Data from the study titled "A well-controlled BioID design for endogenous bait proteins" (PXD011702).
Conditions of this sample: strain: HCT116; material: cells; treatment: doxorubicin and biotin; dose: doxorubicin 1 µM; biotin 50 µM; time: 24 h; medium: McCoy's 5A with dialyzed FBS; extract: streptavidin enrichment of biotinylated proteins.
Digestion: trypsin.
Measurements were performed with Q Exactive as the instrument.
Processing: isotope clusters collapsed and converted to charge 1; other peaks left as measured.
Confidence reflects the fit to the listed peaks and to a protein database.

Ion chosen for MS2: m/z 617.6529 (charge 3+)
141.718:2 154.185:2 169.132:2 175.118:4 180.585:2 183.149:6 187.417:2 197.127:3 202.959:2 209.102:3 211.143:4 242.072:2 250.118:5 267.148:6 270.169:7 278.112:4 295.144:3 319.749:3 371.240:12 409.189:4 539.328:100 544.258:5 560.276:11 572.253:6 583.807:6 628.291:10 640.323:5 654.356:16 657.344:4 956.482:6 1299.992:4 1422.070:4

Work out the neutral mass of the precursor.
1849.937 Da, the result of (m/z minus 1.00728) times 3.

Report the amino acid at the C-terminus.
Arginine (R).

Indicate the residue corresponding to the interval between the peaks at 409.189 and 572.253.
It works out to 163.064, which fits tyrosine (Y) (residue mass 163.063).

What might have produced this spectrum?
#1 FFNYLPLSSQDPAPVR (confidence 99%)

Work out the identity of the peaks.
  175.118 y1
  371.240 y3
  539.328 y5
  270.169 y5^2
  654.356 y6
  956.482 y9
  583.807 y11^2
  295.144 b2
  409.189 b3
  572.253 b4
  267.148 a2
  544.258 a4
  169.132 int PV-CO
  183.149 int LP-CO
  197.127 int PV
  211.143 int LP
  250.118 int NY-CO
  278.112 int NY
  628.291 int PLSSQD

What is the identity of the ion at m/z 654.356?
The peak at m/z 654.356 belongs to y6, i.e. the last 6 residues (DPAPVR), charge 1+.